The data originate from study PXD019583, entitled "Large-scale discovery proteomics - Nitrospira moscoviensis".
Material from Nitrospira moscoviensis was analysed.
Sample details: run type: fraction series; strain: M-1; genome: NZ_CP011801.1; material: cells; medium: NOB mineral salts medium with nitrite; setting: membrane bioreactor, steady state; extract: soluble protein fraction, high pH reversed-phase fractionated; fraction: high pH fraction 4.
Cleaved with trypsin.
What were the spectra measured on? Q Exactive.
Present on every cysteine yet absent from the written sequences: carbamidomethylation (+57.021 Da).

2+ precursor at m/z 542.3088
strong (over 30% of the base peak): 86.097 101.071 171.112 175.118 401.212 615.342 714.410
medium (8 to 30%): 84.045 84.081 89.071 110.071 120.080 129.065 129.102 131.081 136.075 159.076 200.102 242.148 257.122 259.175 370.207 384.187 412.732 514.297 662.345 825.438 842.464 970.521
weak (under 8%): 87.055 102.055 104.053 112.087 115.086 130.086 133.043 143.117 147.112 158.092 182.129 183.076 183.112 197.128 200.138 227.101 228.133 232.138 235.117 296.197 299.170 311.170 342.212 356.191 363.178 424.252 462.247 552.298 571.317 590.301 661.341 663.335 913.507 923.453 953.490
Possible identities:
1. LGAQVTLPER (99%)
Bonds covered: 8 of 9 | Protein match: Putative Heavy metal efflux pump, CzcA family, Acriflavine resistance protein B (NITMOv2_2410, A0A0K2GCY9) | Protein's organism: Nitrospira moscoviensis | Neutral mass: 1082.603 Da | Stretches of unproven order: P8-E9
Fragment matches:
m/z 84.045: immonium E-H2O
m/z 86.097: immonium L/I
m/z 101.071: immonium Q
m/z 102.055: immonium E
m/z 112.087: immonium R-NH3
m/z 129.065: int. GA
m/z 143.117: a2
m/z 158.092: y1-NH3
m/z 171.112: b2
m/z 175.118: y1
m/z 200.102: int. AQ
m/z 200.138: int. QV-CO
m/z 227.101: int. PE
m/z 228.133: int. QV
m/z 242.148: b3
m/z 257.122: int. GAQ
m/z 299.170: y5-H2O++
m/z 342.212: a4
m/z 356.191: int. GAQV
m/z 370.207: b4
m/z 384.187: y3-NH3
m/z 401.212: y3
m/z 412.732: y7-H2O++
m/z 514.297: y4
m/z 615.342: y5
m/z 714.410: y6
m/z 825.438: y7-NH3
m/z 842.464: y7
m/z 913.507: y8
m/z 953.490: y9-NH3
m/z 970.521: y9
Probably mixed in: SAGGFAQVMGR [z=2] - b2 159.076, y2 232.138, y3 363.178, y4 462.247, y5 590.301, y6 661.341